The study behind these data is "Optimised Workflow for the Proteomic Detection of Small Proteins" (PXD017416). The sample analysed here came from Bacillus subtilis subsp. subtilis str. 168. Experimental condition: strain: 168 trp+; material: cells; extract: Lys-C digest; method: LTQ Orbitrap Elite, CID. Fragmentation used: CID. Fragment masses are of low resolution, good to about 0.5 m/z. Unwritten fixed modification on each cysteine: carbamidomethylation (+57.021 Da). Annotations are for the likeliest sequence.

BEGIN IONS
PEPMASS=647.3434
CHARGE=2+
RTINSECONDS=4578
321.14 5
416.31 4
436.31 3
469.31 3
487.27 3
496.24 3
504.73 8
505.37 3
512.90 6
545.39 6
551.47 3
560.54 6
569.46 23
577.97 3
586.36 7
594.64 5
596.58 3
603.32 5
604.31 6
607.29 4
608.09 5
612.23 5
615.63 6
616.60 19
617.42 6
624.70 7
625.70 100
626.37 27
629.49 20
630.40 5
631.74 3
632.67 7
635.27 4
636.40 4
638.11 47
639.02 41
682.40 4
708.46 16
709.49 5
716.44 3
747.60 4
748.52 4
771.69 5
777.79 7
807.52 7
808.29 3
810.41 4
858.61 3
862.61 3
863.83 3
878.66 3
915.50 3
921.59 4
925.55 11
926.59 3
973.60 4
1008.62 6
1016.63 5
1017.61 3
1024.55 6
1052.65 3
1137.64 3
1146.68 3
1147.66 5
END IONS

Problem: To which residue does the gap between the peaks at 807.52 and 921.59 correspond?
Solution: Between the peaks lies a gap of 114.07, matching asparagine (N), for which the residue mass is 114.04.

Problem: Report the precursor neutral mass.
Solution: The m/z less the proton mass (1.00728), all multiplied by 2, is 1292.672 Da.

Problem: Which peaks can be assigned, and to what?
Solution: 416.31 y3, 545.39 y4, 708.46 y5, 807.52 y6, 921.59 y7, 1008.62 y8, 1137.64 y9, 569.46 y9++, 487.27 b4, 586.36 b5, 1147.66 b9, 469.31 b4-H2O, 638.11 precursor-H2O++, 709.49 y5 iso1

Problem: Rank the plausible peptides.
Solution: (carb)-IESNVYERLK
Estimated probability: 90%

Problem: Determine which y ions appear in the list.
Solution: y3, y4, y5, y6, y7, y8 and y9.

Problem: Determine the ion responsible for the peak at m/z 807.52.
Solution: m/z 807.52 is identified as y6, representing the last 6 residues (VYERLK), charge 1+.

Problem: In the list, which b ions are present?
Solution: b4, b5 and b9.

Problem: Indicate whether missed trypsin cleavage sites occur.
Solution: Yes, 1: after R8.